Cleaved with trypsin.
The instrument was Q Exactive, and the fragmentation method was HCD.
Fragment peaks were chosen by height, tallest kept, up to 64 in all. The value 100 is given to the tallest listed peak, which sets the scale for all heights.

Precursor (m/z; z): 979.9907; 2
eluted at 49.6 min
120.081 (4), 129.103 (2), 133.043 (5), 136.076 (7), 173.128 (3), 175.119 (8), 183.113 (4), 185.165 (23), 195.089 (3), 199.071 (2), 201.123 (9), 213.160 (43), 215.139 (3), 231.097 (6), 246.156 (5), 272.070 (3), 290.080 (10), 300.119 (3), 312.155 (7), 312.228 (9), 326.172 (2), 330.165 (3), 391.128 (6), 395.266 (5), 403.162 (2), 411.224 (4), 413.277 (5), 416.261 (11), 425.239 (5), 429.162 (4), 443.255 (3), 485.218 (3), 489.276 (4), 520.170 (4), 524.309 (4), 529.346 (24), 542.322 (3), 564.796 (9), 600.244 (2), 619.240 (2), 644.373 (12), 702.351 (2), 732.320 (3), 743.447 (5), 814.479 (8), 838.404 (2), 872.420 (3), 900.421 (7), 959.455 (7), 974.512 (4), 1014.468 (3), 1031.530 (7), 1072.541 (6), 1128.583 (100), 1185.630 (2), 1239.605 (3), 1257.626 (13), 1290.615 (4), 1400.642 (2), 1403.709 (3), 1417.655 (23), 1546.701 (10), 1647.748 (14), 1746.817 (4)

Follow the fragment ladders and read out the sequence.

The precursor at m/z 979.9907, charge 2+, has a neutral mass of 1957.967 Da.

We read the y series from the C-terminus, starting from water plus a proton (19.018):
y1 175.119: +156.101 = R
y2 246.156: +71.037 = A
y4 416.261: +170.105 = a gap that could be A + V, or G + L/I
y5 529.346: +113.085 = L/I
y6 644.373: +115.027 = D
y7 743.447: +99.074 = V
y8 814.479: +71.032 = A
y9 974.512: +160.033 = C(+57.02)
y10 1031.530: +57.018 = G
y11 1128.583: +97.053 = P
y12 1257.626: +129.043 = E
y13 1417.655: +160.029 = C(+57.02)
y14 1546.701: +129.046 = E
y15 1647.748: +101.047 = T
y16 1746.817: +99.069 = V
Subtract the last y ion from the whole peptide (MH+): 212.16 = a gap that could be L/I + V

b series from the N-terminal end, starting value H+ (1.007):
b2 213.160: +212.153 = a gap that could be L/I + V
b3 312.228: +99.068 = V
b4 413.277: +101.049 = T
b5 542.322: +129.045 = E
b6 702.351: +160.029 = C(+57.02)

Combined: [212.153 Da]VTEC[+57.0215]EPGC[+57.0215]AVDL[170.105 Da]AR. These steps give only the mass of each gap. Mass does not tell L from I, so L stands for either.

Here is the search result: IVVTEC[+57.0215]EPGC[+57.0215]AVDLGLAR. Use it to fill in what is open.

212.153: IV, 212.152 by calculation
170.105: GL, 170.106 by calculation
Calculated mass 1957.960 Da; observed 1957.967 Da.

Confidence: 0.99
Peak assignments:
- 133.043: C(cam) immonium
- 173.128: internal VT-CO
- 175.119: y1
- 183.113: internal VT-H2O
- 185.165: a2
- 201.123: internal VT
- 213.160: b2
- 231.097: internal TE
- 246.156: y2
- 272.070: internal EC[+57.0215]-H2O
- 290.080: internal EC[+57.0215]
- 312.155: internal VTE-H2O
- 312.228: b3
- 330.165: internal VTE
- 391.128: internal TEC[+57.0215]
- 395.266: b4-H2O
- 413.277: b4
- 416.261: y4
- 485.218: internal PGC[+57.0215]AV
- 520.170: internal TEC[+57.0215]E
- 524.309: b5-H2O
- 529.346: y5
- 542.322: b5
- 564.796: y11++
- 600.244: internal PGC[+57.0215]AVD
- 644.373: y6
- 702.351: b6
- 743.447: y7
- 814.479: y8
- 974.512: y9
- 1031.530: y10
- 1128.583: y11
- 1239.605: y12-H2O
- 1257.626: y12
- 1400.642: y13-NH3
- 1417.655: y13
- 1546.701: y14
- 1647.748: y15
- 1746.817: y16